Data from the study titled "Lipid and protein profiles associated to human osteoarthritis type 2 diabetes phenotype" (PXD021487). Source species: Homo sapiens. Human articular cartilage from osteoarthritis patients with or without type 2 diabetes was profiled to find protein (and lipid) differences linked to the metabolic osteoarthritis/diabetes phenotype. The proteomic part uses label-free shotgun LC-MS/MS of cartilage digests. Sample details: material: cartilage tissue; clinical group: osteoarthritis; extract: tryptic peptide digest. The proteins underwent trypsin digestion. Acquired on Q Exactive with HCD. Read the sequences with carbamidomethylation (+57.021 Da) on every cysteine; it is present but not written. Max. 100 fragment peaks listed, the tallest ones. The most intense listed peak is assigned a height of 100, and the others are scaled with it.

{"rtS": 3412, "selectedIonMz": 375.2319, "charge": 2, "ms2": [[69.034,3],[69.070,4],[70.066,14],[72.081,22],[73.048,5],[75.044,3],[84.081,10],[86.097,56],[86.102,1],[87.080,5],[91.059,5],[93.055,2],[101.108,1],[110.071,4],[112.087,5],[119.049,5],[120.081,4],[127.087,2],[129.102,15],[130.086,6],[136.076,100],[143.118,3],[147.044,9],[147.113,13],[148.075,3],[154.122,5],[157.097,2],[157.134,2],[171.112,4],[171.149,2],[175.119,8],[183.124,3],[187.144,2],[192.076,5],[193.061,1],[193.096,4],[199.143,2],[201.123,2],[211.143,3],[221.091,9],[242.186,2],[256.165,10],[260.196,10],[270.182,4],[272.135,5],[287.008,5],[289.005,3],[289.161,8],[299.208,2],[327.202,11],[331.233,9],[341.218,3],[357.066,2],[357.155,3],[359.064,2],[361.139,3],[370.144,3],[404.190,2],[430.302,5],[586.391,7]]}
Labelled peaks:
  147.113 y1
  260.196 y2
  331.233 y3
  430.302 y4
  586.391 y6
  221.091 b2
  129.102 y1-18
  130.086 y1-17
  242.186 y2-18
  193.096 a2
  143.118 int VA-28
  157.097 int GV
  171.112 int VA
  171.149 int VV-28
  199.143 int VV
  256.165 int GVV
  270.182 int VVA
  327.202 int GVVA
  72.081 immonium V
  84.081 immonium K-17
  86.097 immonium L/I
  101.108 immonium K
  136.076 immonium Y
Top hit: YGVVALK
Match confidence: secure, 99%
Lower-ranked matches: none in contention
Modifications: none; Molecular formula: C36H60N8O9; Intensity explained: 68%; Backbone bonds with an ion: 6 of 6; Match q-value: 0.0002; Protein's organism: Homo sapiens; Order not shown by the fragments: none